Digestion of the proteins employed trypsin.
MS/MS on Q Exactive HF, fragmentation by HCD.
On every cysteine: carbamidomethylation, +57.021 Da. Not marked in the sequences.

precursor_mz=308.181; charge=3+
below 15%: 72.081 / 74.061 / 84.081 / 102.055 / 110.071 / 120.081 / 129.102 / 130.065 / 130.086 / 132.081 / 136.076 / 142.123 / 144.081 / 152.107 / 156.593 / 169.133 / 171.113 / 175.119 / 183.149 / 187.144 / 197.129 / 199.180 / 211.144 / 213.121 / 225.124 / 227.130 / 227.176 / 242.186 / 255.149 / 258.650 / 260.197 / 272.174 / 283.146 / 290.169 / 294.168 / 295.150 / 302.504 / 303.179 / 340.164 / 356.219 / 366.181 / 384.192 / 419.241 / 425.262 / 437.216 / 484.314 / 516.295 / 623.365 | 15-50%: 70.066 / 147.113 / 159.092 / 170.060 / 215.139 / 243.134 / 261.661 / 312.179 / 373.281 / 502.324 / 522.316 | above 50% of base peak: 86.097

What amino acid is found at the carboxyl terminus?
R (arginine).

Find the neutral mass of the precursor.
921.521 Da, which is the difference m/z − 1.00728 multiplied by 3.

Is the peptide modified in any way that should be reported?
No modifications to list.

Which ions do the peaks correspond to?
175.119 = y1 +R; 312.179 = y2 +H; 156.593 = y2(2+); 425.262 = y3 +L; 522.316 = y4 +P; 261.661 = y4(2+); 623.365 = y5 +T; 294.168 = y2-18; 295.150 = y2-17; 303.179 = y5-18(2+); 272.174 = a2; 302.504 = prec-17(3+); 183.149 = int(PL-28); 187.144 = int(LT-28); 197.129 = int(LT-18); 211.144 = int(PL); 215.139 = int(LT); 70.066 = immonium P; 74.061 = immonium T; 86.097 = immonium L/I; 110.071 = immonium H; 159.092 = immonium W

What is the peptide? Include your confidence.
1. WLTPLHR (confidence 0.99)

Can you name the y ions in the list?
y1, y2, y3, y4 and y5.

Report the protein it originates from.
Serine/threonine-protein phosphatase 6 regulatory ankyrin repeat subunit A (ANKRD28, O15084), residues 74 to 80; number of other genes with the same peptide: 2.

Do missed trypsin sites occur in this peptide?
None were missed.

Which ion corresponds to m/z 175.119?
At m/z 175.119 the ion is y1, which denotes the last residue (R), charge 1+.